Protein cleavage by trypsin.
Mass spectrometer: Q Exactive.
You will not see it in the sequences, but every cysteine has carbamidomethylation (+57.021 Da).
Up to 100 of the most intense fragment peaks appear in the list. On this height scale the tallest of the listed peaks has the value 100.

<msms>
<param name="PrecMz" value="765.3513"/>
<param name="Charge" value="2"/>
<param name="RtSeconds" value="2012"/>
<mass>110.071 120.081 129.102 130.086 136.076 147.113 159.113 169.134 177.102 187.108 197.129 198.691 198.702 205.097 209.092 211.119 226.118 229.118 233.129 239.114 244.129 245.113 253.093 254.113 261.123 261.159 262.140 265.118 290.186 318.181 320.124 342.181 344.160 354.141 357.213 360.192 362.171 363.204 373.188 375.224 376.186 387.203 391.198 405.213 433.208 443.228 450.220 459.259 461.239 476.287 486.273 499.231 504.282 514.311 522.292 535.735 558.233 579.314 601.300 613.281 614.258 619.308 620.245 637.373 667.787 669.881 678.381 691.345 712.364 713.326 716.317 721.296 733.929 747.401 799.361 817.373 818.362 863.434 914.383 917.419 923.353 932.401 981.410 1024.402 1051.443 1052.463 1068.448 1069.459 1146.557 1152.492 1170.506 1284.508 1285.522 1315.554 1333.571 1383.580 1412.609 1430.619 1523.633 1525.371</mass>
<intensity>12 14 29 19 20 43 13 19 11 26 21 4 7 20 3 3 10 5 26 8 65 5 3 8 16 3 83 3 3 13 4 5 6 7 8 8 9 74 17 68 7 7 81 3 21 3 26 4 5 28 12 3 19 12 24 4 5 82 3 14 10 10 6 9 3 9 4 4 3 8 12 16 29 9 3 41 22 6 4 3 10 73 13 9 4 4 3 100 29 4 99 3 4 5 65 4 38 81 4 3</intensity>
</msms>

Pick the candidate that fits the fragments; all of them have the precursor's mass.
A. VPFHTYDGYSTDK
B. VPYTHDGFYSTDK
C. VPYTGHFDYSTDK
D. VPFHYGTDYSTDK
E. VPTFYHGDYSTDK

Choice B, VPYTHDGFYSTDK. The b and y ions that match come to 10 for A, 16 for B, 13 for C, 9 for D and 10 for E.

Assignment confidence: very strong
Peak labels:
| m/z | ion |
|---|---|
| 1069.46 | y9 |
| 1170.51 | y10 |
| 262.14 | y2 |
| 1430.62 | y12 |
| 932.40 | y8 |
| 1333.57 | y11 |
| 244.13 | y2-H2O |
| 147.11 | y1 |
| 817.37 | y7 |
| 1412.61 | y12-H2O |
| 129.10 | y1-H2O |
| 450.22 | y4 |
| 233.13 | PY-CO internal |
| 197.13 | b2 |
| 205.10 | GF internal |
| 136.08 | Y immonium |
| 169.13 | a2 |
| 130.09 | y1-NH3 |
| 261.12 | PY internal |
| 613.28 | y5 |
| 120.08 | F immonium |
| 110.07 | H immonium |
| 177.10 | GF-CO internal |
| 614.26 | PYTHD internal |
| 362.17 | PYT internal |
| 239.11 | TH internal |
| 713.33 | b6 |
| 360.19 | b3 |
| 354.14 | THD internal |
| 344.16 | PYT-H2O internal |
| 1315.55 | y11-H2O |
| 245.11 | y2-NH3 |
| 342.18 | b3-H2O |
| 461.24 | b4 |
| 1152.49 | y10-H2O |
| 320.12 | DGF internal |
| 914.38 | y8-H2O |
| 1383.58 | b12 |
| 1051.44 | y9-H2O |
| 917.42 | b8 |
| 443.23 | b4-H2O |
| 265.12 | YT internal |
| 253.09 | HD internal |
| 211.12 | TH-CO internal |
| 799.36 | y7-H2O |
| 499.23 | PYTH internal |